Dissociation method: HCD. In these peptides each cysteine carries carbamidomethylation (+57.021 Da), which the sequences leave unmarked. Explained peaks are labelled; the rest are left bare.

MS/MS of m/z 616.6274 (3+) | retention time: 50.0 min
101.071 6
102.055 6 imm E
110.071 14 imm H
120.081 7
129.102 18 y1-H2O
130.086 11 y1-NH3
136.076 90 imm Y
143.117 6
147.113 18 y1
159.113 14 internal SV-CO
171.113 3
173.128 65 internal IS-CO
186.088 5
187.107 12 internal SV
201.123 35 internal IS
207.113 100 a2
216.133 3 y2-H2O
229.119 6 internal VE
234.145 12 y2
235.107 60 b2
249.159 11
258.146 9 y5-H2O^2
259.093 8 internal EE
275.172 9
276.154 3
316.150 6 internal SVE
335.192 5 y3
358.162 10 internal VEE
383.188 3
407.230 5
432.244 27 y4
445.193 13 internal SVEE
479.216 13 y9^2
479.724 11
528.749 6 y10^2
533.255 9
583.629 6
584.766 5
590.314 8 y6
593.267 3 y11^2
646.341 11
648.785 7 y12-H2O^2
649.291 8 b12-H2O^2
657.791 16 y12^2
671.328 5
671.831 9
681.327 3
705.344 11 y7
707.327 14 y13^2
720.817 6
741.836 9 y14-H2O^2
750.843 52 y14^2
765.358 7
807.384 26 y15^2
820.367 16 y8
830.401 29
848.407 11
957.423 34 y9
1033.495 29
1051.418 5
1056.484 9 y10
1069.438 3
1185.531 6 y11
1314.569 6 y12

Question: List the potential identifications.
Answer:
1. AYISVEEVHDDGTPTSK | 99%

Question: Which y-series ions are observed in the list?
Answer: y1, y2, y3, y4, y6, y7, y8, y9, y10, y11, y12, y13, y14 and y15.

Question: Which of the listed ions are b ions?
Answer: b2.